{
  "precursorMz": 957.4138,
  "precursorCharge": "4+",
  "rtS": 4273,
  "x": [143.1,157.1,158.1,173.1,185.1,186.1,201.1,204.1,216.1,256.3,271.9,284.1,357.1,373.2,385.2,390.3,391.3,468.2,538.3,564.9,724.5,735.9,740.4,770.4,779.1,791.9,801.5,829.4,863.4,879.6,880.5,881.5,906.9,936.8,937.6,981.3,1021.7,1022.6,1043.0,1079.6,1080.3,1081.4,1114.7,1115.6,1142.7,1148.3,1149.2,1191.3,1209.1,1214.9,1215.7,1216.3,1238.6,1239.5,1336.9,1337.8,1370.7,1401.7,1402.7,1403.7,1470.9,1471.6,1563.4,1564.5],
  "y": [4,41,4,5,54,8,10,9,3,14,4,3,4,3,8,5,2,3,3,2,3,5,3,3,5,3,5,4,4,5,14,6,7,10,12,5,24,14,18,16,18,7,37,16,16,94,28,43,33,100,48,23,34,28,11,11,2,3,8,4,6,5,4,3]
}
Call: LAAETSQGQHMGTDELDGLLCGETN[+0.9840]GKDTESSGCWGK (leaning, 80%)
Precursor neutral mass: 3825.626 Da
Fragment matches: {"1214.9": "y(35)+++", "1148.3": "y(33)+++", "185.1": "b(2)+", "1191.3": "y(34)+++", "157.1": "a(2)+", "1114.7": "b(22)++ or y(32)+++", "1238.6": "y(36)+++", "1021.7": "y(20)++", "1043.0": "y(30)+++", "1079.6": "y(21)++", "256.3": "b(3)+", "880.5": "y(17)++", "1336.9": "y(26)++", "936.8": "y(18)++", "204.1": "y(2)+", "1402.7": "y(27)++", "385.2": "b(4)+", "981.3": "y(28)+++", "735.9": "y(14)++", "390.3": "y(3)+", "779.1": "b(15)++", "724.5": "y(7)+", "740.4": "b(8)-H2O+", "373.2": "y(3)-NH3+", "468.2": "b(5)-H2O+", "1370.7": "b(27)-H2O++"}

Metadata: This sample is of Mus musculus origin. Sample conditions: strain: Swiss; material: brain synaptic membrane fraction; time: postnatal day 15. Digestion protease: trypsin. Spectra from Orbitrap Fusion, fragmentation method HCD. Expect fragment mass errors of up to 0.5 m/z.